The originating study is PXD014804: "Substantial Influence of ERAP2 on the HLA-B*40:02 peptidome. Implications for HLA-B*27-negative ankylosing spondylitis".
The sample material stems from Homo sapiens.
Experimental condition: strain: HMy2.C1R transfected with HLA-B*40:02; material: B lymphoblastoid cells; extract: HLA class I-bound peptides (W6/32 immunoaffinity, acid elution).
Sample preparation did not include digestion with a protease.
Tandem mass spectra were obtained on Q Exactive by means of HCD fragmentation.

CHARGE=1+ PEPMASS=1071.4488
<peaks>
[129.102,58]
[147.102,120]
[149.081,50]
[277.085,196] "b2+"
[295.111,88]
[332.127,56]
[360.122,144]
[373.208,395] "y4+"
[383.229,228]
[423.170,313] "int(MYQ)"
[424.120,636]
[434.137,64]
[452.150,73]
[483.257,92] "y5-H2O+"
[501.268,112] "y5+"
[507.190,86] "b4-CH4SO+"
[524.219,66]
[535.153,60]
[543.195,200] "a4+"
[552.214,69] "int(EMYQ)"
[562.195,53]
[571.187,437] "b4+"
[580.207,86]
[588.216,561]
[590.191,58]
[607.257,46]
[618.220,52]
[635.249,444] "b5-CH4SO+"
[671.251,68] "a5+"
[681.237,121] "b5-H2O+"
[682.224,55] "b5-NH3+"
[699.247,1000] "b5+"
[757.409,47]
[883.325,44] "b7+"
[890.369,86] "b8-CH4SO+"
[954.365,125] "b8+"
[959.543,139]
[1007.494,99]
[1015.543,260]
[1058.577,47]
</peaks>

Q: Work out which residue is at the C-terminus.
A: Residue: valine (V).

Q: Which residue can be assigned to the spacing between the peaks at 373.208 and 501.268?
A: The observed gap, 128.060, agrees with the residue mass of glutamine (Q), 128.059.

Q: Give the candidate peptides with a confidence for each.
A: M(ox)EMYQPSAV (secure, 98%)